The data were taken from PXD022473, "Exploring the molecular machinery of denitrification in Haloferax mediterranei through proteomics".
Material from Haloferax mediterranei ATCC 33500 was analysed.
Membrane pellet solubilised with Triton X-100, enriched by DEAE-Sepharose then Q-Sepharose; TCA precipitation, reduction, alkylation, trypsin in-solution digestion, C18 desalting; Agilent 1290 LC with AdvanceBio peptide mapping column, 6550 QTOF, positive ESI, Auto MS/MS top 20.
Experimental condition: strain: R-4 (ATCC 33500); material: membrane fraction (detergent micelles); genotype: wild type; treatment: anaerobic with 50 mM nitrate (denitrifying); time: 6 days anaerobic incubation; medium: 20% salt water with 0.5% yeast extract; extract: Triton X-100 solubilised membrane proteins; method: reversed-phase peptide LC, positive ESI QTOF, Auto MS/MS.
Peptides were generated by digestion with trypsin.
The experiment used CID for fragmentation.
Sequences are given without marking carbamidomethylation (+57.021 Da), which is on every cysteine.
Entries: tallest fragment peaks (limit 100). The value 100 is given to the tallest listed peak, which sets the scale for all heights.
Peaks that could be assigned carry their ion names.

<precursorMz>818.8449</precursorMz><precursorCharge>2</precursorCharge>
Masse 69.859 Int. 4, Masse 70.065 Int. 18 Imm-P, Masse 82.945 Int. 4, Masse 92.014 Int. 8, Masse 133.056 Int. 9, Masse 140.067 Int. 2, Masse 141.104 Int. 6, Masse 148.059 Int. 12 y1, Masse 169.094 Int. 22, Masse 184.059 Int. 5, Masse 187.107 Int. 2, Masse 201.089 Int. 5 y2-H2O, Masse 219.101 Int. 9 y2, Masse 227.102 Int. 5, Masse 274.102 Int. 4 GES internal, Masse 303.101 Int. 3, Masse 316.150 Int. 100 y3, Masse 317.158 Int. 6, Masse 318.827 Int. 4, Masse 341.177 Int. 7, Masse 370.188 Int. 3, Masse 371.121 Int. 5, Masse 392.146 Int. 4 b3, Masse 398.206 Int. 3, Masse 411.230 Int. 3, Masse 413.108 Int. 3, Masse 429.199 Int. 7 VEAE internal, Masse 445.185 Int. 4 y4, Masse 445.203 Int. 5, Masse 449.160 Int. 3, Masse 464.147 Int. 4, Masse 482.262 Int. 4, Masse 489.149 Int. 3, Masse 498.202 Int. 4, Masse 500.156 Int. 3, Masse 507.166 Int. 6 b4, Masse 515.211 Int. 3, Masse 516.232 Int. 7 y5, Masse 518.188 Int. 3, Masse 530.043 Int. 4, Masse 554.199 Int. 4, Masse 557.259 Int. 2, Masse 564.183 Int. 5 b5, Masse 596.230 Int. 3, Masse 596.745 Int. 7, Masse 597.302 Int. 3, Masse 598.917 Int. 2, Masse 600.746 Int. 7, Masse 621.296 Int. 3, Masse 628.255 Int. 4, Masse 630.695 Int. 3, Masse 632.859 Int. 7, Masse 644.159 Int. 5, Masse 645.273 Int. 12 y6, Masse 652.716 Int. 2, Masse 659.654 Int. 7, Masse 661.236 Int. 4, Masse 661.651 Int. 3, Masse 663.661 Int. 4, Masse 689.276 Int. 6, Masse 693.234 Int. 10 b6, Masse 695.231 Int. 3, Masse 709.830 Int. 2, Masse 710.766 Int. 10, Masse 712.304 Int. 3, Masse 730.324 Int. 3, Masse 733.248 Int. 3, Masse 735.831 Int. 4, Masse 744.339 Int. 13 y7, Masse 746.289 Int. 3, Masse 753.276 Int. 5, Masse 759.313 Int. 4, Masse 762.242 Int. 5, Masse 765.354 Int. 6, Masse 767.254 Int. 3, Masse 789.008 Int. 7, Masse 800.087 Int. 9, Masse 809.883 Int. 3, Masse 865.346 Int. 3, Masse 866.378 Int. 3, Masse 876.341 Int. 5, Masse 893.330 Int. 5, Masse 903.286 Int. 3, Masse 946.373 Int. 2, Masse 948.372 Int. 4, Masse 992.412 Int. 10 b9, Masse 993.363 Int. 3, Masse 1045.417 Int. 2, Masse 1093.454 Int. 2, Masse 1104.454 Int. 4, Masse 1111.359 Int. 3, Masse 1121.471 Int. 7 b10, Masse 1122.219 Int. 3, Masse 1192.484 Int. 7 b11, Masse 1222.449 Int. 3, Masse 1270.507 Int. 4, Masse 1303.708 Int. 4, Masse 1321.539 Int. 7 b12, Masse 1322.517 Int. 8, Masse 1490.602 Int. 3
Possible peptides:
* FDEDGESIVEAEPAE: very high, 99%
Modified residues: none | Formula: C69H101N15O31 | Matched intensity: 41% | Bond coverage: 11 of 14 | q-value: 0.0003 | Protein match: Large ribosomal subunit protein eL31 (rpl31R, I3R0V9) | Residues: 78-92 | Taxon: Haloferax mediterranei | Neutral mass: 1635.675 Da | Stretches of unproven order: F1-E3, S7-I8